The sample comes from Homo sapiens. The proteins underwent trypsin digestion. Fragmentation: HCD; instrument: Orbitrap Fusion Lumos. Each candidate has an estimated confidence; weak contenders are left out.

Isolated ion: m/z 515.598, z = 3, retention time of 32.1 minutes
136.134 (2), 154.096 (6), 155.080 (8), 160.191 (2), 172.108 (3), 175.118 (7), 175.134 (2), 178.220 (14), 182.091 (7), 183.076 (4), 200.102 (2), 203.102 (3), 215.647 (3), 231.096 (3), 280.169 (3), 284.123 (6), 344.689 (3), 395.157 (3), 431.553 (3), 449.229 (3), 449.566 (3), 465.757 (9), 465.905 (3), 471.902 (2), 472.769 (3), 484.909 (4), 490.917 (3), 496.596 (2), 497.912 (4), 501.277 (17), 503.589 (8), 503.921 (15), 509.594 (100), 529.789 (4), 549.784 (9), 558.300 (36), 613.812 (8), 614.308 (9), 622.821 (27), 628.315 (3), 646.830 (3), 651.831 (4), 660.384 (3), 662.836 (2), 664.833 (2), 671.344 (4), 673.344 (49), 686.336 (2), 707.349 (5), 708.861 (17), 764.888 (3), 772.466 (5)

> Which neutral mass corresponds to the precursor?
The neutral mass is 1543.772 Da, from (m/z − 1.00728) × 3.

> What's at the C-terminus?
R = arginine.

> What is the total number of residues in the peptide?
Length: 12 residues.

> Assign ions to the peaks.
| m/z | ion |
|---|---|
| 172.11 | a2 |
| 175.12 | y1 |
| 182.09 | b2-H2O |
| 183.08 | b2-NH3 |
| 200.10 | b2 |
| 203.10 | internal-TE-CO |
| 215.65 | y3++ |
| 231.10 | internal-TE |
| 280.17 | y4++ |
| 284.12 | b3-NH3 |
| 344.69 | y5++ |
| 449.23 | y10+++ |
| 449.57 | y10+++ isotope |
| 465.76 | y6++ |
| 501.28 | y7++ |
| 509.59 | precursor-H2O+++ |
| 549.78 | y8-NH3++ |
| 558.30 | y8++ |
| 613.81 | y9-H2O++ |
| 614.31 | y9-NH3++ |
| 622.82 | y9++ |
| 664.83 | y10-NH3++ |
| 671.34 | y5-NH3 |
| 673.34 | y10++ |
| 708.86 | y11++ |

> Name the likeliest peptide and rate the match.
QATENAK(gg)EEVRR - very strong